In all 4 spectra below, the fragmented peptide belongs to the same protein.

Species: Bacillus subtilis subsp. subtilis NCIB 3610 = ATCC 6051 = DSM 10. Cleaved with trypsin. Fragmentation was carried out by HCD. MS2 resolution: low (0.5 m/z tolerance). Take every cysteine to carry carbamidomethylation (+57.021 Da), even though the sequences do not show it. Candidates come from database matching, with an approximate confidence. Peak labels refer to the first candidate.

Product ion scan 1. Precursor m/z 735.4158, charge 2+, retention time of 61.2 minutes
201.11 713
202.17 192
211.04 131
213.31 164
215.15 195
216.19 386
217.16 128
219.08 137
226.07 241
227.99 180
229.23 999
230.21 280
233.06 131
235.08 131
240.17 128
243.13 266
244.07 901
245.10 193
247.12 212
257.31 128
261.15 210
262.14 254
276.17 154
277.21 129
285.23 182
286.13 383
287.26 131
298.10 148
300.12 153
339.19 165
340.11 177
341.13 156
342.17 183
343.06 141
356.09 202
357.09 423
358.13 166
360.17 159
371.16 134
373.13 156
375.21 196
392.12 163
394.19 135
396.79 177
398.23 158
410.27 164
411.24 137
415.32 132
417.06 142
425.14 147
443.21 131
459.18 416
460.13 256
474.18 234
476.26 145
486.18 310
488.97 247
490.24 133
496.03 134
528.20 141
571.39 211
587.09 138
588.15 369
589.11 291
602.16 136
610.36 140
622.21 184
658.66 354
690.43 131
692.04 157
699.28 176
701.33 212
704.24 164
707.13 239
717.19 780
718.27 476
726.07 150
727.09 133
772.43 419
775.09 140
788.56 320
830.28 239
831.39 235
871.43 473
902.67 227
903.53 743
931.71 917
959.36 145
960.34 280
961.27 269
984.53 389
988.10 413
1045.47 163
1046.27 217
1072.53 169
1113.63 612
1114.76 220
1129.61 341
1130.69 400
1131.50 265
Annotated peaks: 262.14 is y2, 375.21 is y3, 474.18 is y4, 701.33 is y6, 772.43 is y7, 871.43 is y8, 984.53 is y9, 1113.63 is y10, 244.07 is b2, 357.09 is b3, 486.18 is b4, 226.07 is b2-H2O, 339.19 is b3-H2O, 340.11 is b3-NH3, 216.19 is a2, 1114.76 is y10 13C
Top candidate: NEIEIVANIVLDK
Est. probability: 99%

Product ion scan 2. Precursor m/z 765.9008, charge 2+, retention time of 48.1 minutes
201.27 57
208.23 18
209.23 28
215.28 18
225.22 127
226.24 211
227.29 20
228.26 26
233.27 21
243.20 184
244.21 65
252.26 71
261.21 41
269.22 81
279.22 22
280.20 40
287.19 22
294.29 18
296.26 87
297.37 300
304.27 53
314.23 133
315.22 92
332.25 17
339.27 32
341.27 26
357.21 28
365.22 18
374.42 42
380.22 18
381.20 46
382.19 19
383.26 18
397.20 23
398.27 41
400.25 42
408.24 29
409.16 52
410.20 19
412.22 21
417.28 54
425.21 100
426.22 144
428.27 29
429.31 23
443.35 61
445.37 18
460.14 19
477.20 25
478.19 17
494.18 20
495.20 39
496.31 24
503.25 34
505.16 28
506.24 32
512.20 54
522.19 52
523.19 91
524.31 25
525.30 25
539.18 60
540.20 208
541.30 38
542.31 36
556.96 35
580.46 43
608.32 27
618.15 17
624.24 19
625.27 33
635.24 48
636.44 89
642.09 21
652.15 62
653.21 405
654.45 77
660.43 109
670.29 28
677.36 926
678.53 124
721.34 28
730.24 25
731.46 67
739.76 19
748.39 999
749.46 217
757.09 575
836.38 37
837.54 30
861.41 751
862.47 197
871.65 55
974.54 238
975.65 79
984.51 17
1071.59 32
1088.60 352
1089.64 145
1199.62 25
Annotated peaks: 304.27 is y2, 417.28 is y3, 677.36 is y5, 748.39 is y6, 861.41 is y7, 974.54 is y8, 1088.60 is y9, 243.20 is b2, 314.23 is b3, 670.29 is b6, 287.19 is y2-NH3, 400.25 is y3-NH3, 731.46 is y6-NH3, 1071.59 is y9-NH3, 225.22 is b2-H2O, 296.26 is b3-H2O, 425.21 is b4-H2O, 426.22 is b4-NH3, 539.18 is b5-H2O, 540.20 is b5-NH3, 653.21 is b6-NH3, 836.38 is b8-H2O, 757.09 is precursor-H2O 2+, 541.30 is b5-NH3 13C, 678.53 is y5 13C, 749.46 is y6 13C, 862.47 is y7 13C, 975.65 is y8 13C, 1089.64 is y9 13C
Top candidate: QNAENLLAPYLER
Est. probability: 99%

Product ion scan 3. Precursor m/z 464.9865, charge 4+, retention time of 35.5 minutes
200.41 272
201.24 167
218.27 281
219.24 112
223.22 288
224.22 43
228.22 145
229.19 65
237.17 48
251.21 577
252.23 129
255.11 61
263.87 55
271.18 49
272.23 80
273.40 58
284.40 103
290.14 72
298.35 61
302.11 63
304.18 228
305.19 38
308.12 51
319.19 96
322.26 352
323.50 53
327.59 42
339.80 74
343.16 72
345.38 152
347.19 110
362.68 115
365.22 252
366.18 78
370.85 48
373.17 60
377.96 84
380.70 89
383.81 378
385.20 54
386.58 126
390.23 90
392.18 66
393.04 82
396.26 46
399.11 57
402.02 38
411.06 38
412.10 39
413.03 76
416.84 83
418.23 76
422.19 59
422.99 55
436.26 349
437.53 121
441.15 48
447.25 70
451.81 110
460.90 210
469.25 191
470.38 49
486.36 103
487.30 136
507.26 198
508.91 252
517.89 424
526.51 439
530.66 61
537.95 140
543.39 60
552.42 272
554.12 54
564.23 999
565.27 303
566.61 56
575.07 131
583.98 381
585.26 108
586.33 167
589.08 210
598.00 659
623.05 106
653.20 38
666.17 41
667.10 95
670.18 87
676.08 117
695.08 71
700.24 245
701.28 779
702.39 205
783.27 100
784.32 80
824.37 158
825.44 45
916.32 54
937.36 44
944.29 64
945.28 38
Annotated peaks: 218.27 is y2, 365.22 is y3, 436.26 is y4, 507.26 is y5, 564.23 is y6, 937.36 is y9, 537.95 is y10 2+, 623.05 is y12 2+, 695.08 is y14 2+, 251.21 is b2, 322.26 is b3, 526.51 is b5, 670.18 is b7, 783.27 is b8, 517.89 is b10 2+, 598.00 is b11 2+, 676.08 is b13 2+, 347.19 is y3-H2O, 304.18 is b3-H2O, 223.22 is a2, 469.25 is b4 or y9 2+, 366.18 is y3 13C, 565.27 is y6 13C
Top candidate: HLAFGSGIHNCVGAAFAK
Est. probability: 99%

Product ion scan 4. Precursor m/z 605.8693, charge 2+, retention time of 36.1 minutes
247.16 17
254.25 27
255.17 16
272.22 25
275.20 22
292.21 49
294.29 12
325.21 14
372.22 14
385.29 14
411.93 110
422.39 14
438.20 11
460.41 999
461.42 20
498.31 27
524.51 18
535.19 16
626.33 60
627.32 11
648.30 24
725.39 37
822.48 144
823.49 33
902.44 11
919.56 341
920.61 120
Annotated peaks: 272.22 is y2, 498.31 is y4, 626.33 is y5, 725.39 is y6, 822.48 is y7, 411.93 is y7 2+, 919.56 is y8, 460.41 is y8 2+, 292.21 is b2, 254.25 is y2-H2O, 275.20 is b2-NH3, 627.32 is y5 13C, 823.49 is y7 13C, 920.61 is y8 13C
Top candidate: YKPPVQLIPR
Est. probability: 99%

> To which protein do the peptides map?
Pulcherriminic acid synthase (cypX, O34926).

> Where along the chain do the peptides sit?
QNAENLLAPYLER (110-122), YKPPVQLIPR (276-285), HLAFGSGIHNCVGAAFAK (343-360), NEIEIVANIVLDK (361-373).

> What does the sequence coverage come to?
That is 54 of 405 residues, so 13%.